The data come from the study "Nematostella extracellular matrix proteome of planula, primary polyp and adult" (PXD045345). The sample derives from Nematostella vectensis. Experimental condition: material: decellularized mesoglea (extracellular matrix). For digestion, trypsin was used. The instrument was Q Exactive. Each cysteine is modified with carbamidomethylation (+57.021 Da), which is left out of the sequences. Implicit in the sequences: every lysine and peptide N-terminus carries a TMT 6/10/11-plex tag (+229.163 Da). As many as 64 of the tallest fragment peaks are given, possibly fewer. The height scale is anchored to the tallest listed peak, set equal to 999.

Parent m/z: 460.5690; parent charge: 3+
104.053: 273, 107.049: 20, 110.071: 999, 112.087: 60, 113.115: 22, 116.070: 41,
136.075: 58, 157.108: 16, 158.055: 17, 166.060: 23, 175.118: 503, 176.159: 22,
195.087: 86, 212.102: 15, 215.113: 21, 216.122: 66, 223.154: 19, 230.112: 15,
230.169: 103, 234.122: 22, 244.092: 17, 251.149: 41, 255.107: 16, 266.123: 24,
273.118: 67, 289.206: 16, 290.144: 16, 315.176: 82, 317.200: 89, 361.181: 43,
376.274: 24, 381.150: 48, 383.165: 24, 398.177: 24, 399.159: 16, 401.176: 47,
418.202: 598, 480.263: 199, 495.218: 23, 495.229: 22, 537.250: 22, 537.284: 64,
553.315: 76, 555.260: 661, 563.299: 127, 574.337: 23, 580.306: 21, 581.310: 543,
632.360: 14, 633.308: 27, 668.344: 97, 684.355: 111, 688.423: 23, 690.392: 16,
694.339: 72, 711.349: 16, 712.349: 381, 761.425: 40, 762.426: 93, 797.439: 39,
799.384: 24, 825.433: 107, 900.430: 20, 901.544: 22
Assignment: SYTMLHGADR
Assignment confidence: 0.99
Modifications: only the fixed ones; Elemental formula: C56[13C]4H95N16[15N]O18S; Intensity explained: 86%; Bonds covered: 9 of 9; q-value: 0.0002
Peak labels: 104.053: imm. M, 110.071: imm. H, 112.087: imm. R-17, 136.075: imm. Y, 157.108: y1-18, 175.118: y1, 195.087: int. HG, 223.154: int. LH-28, 230.169: tag ion, 244.092: int. GAD, 251.149: int. LH, 266.123: int. HGA, 273.118: y2-17, 289.206: a1, 290.144: y2, 317.200: b1, 361.181: y3, 381.150: int. HGAD, 401.176: y4-17, 418.202: y4, 480.263: b2, 537.250: y5-18, 553.315: a3, 555.260: y5, 563.299: b3-18, 581.310: b3, 668.344: y6, 684.355: a4, 694.339: b4-18, 712.349: b4, 797.439: a5, 799.384: y7, 825.433: b5, 900.430: y8